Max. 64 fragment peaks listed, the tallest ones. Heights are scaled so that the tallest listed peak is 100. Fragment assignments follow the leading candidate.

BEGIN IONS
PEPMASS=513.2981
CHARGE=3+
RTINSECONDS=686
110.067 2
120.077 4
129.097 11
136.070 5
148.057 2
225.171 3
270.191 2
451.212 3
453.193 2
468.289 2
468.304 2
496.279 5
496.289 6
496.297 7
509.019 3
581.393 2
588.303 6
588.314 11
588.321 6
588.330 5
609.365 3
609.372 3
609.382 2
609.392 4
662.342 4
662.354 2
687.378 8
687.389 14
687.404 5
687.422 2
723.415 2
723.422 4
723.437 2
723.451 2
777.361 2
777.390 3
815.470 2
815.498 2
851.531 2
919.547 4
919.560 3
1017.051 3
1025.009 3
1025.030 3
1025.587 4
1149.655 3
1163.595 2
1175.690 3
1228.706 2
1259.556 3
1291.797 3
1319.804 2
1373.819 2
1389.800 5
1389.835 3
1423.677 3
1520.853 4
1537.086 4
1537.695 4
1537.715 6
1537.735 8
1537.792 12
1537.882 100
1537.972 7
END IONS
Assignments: 148.057 is y1 +E, 588.314 is y6, 687.378 is y7 +V, 815.470 is y8 +K, 270.191 is b2 +RI, 496.289 is b4 +PE, 609.372 is b5 +L, 723.415 is b6 +N, 851.531 is b7 +K, 1319.804 is b12, 1025.587 is y10-NH3, 1373.819 is b13-NH3, 687.404 is b13-NH3++, 468.289 is a4, 1291.797 is a12, 1537.882 is precursor
Candidate peptides: {"RIPELNKVARAAAE": "fairly confident"}
Chemical formula: C66H116N22O20 | Matched intensity: 45% | Bond coverage: 8 of 13 | Protein's organism: Homo sapiens | Precursor neutral mass: 1536.872 Da | Residues the ladder does not order: R1-I2, P3-E4, A9-A12

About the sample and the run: Material from Homo sapiens was analysed. Experimental condition: run type: fraction series; strain: IHW09061; material: HLA-homozygous B lymphoblastoid cells; medium: RPMI with 15% fetal bovine serum and sodium pyruvate; extract: HLA-DQ-bound peptides (SPVL3 antibody affinity eluate); fraction: RP-HPLC fraction 19. The samples were not digested with a protease. Mass spectrometer: TripleTOF 5600.